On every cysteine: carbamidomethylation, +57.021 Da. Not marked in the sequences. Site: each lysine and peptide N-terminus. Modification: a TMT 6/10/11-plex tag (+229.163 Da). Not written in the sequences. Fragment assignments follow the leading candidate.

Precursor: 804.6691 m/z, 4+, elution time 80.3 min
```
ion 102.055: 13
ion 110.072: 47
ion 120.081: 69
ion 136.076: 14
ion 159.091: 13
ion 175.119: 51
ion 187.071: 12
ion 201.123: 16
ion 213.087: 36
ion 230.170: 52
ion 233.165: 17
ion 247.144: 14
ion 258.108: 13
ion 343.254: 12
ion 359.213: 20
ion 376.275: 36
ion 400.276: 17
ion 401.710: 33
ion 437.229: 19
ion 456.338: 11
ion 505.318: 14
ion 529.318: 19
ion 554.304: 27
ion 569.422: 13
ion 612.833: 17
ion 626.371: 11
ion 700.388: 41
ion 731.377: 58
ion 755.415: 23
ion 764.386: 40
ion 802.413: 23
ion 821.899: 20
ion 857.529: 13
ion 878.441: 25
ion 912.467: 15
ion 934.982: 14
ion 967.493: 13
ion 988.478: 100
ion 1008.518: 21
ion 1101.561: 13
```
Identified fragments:
175.12 → y1 +R
700.39 → y6
912.47 → y8 +PD
612.83 → y11++ +GVR
764.39 → y14++ +SSE
821.90 → y15++ +D
878.44 → y16++ +I
934.98 → y17++ +L
1008.52 → y18++ +F
400.28 → b2 +AV
529.32 → b3 +E
731.38 → b5 +SD
802.41 → b6 +A
988.48 → b8 +AD
1101.56 → b9 +I
187.07 → internal DA
213.09 → internal PD
247.14 → internal VF
258.11 → internal DAA
102.06 → immonium E
110.07 → immonium H
120.08 → immonium F
230.17 → intact tag
Interpretation: AVESDAADIVFLIDSSEGVRPDGFAHIR (prob. 0.99)
PTMs: only the fixed ones
Chemical formula: C139[13C]4H224N37[15N]O46
Theoretical neutral mass: 3214.6461 Da
Matched intensity: 70%
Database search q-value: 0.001
Protein: Collagen alpha-3(VI) chain (COL6A3, P12111)
Residues: 1429-1456
Organism: Homo sapiens
Cleavage: one end was not made by the enzyme

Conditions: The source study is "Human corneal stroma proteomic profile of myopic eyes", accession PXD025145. The biological material was derived from Homo sapiens. The sample: run type: fraction series; material: corneal stroma tissue (surgical lenticule); clinical group: myopia; tmt channels: low myopia (3 pools) and high myopia (3 pools); fraction: fraction 8. Enzyme used for proteolysis: trypsin. The mass spectrometer used was Q Exactive, with HCD as the fragmentation method.